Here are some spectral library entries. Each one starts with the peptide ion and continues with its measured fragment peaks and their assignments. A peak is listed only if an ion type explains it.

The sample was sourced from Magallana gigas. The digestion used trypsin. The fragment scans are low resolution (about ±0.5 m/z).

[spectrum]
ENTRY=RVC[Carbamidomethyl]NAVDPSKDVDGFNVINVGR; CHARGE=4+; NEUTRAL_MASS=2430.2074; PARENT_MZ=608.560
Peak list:
#1 [445.31,36] (y(4))
#2 [446.32,11] (y(4) 13C)
#3 [558.35,77] (y(5))
#4 [559.36,25] (y(5) 13C)
#5 [595.55,16] (y(11)++)
#6 [625.58,100] (b(17)+++)
#7 [657.48,29] (y(6))
#8 [663.18,47] (b(18)+++)
#9 [671.34,22] (b(12)++)
#10 [682.31,11] (b(6)-H2O)
#11 [729.09,12] (b(13)++)
#12 [757.58,40] (b(14)++)
#13 [888.14,72] (b(16)++)
#14 [937.64,29] (b(17)++)
#15 [975.48,45] (y(9))
#16 [976.49,20] (y(9) 13C)
Conf.: 0.99